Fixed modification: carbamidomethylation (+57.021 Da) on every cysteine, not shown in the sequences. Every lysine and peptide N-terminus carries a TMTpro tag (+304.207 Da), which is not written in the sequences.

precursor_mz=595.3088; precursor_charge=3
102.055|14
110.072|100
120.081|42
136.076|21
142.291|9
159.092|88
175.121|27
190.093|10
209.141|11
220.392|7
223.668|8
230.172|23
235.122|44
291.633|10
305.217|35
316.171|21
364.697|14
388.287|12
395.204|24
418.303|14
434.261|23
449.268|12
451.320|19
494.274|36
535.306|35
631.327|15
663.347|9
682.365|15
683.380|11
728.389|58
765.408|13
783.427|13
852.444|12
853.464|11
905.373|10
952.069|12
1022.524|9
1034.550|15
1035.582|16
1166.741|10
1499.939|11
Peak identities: 175.121 is y1 +R | 395.204 is y3 +GY | 494.274 is y4 +V | 631.327 is y5 +H | 316.171 is y5^2 | 728.389 is y6 +P | 364.697 is y6^2 | 434.261 is b1 +E | 535.306 is b2 +T | 682.365 is b3 +F | 783.427 is b4 +T | 765.408 is b4-H2O | 852.444 is b5-H2O | 235.122 is int. PH | 102.055 is immonium E | 110.072 is immonium H | 120.081 is immonium F | 136.076 is immonium Y | 159.092 is immonium W | 305.217 is tag ion
Best candidate: ETFTSWPHVGYR, 0.99
Modifications: only the fixed ones | Formula: C77[13C]7H119N19[15N]2O22 | Theoretical neutral mass: 1782.9014 Da | Explained intensity: 72% | Cleavages seen: 9 of 11 | Neutral mass: 1782.905 Da | Stretches of unproven order: S5-W6, G10-Y11

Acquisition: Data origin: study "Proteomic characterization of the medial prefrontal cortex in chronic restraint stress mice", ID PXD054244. The biological source of the sample is Mus musculus. Recorded for this sample: material: medial prefrontal cortex. Digestion was done with trypsin. Run on Orbitrap Fusion Lumos.